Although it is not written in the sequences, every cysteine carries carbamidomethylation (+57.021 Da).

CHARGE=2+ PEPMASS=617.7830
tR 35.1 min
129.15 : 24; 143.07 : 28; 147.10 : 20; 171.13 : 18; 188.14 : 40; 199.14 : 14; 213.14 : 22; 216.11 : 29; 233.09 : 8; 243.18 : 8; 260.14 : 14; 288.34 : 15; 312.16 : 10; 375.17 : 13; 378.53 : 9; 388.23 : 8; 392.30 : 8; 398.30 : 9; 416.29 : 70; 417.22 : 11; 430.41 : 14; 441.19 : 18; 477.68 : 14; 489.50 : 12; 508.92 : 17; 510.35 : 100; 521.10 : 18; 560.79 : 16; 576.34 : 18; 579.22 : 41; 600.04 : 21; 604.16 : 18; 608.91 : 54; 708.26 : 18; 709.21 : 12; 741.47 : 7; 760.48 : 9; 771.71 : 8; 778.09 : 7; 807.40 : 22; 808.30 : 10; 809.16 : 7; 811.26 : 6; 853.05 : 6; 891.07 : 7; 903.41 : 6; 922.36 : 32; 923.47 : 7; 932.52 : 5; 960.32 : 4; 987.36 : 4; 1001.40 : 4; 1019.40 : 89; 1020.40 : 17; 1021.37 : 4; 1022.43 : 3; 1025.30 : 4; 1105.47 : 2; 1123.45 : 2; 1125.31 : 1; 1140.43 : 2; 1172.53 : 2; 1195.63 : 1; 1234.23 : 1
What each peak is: 129.15 = y1-H2O+ | 147.10 = y1+ | 188.14 = a2+ | 199.14 = b2-NH3+ | 216.11 = b2+ | 416.29 = y4+ | 417.22 = y4+ M+1 | 510.35 = y9++ | 560.79 = y10++ | 579.22 = y5+ | 608.91 = parent-H2O++ | 708.26 = y6+ | 807.40 = y7+ | 808.30 = y7+ M+1 | 922.36 = y8+ | 923.47 = y8+ M+1 | 1001.40 = y9-H2O+ | 1019.40 = y9+ | 1020.40 = y9+ M+1
Best candidate: NTPDVEYPGDK (firm)
PTMs: none
Molecular formula: C53H79N13O21
Precursor error: +0.1 ppm
Matched intensity: 59%
Backbone bonds with an ion: 8 of 10
Source protein: Alkaline phosphatase (alpl, F1Q5B5)
Residues: 267-277
Organism: Danio rerio
Measured neutral mass: 1233.551 Da

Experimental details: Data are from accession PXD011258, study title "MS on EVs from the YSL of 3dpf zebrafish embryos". Material from Danio rerio was analysed. Conditions of this sample: material: extracellular vesicles. Proteins were cut into peptides with trypsin. Mass spectrometer: LTQ Orbitrap. Fragmentation method: HCD. Low-resolution MS/MS; allow 0.5 m/z on fragment masses.